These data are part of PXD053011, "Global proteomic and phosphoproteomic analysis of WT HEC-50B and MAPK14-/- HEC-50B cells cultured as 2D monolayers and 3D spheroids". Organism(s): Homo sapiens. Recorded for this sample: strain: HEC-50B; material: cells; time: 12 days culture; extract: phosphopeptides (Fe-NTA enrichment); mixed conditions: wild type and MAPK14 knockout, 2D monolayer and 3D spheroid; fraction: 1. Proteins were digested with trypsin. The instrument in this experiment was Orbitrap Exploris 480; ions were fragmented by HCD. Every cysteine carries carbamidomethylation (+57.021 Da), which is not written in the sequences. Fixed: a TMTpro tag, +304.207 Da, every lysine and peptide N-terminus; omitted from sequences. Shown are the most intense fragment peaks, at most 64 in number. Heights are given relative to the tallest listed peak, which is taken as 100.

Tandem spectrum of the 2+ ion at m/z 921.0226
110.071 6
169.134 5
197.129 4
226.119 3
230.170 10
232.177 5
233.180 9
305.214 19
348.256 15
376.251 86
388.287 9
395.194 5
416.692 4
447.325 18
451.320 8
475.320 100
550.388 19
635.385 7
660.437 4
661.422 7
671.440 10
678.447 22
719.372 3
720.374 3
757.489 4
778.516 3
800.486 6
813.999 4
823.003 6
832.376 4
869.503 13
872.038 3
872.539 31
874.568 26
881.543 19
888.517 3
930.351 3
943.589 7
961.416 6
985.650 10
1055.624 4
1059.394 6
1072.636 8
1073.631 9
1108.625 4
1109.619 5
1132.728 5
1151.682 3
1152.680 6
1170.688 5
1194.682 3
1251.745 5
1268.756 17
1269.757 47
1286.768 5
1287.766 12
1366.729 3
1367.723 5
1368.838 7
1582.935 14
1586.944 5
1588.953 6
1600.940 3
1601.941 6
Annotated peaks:
169.13  int(VP-CO)
197.13  int(VP)
305.21  whole tag
348.26  a1
376.25  b1
447.33  a2
475.32  b2
550.39  y2
660.44  y3-H2O
661.42  y3-NH3
671.44  b4
678.45  y3
757.49  int(PVQK)
800.49  b5
869.50  b6-H3PO4
872.04  precursor-H3PO4++
874.57  y5
943.59  y6-H3PO4
1072.64  y7-H3PO4
1073.63  y7-H3PO4 isotope
1268.76  y9-H3PO4
1366.73  y9
1367.72  y9 isotope
Best candidate: AVPVES[+79.9663]PVQKV
Conf.: 99%
Lower-ranked matches: none
PTMs: phosphorylation on S6; Calculated monoisotopic mass: 1840.0356 Da; Explained intensity: 57%; Cleavages seen: 7 of 10; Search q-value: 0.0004; Neutral mass: 1840.031 Da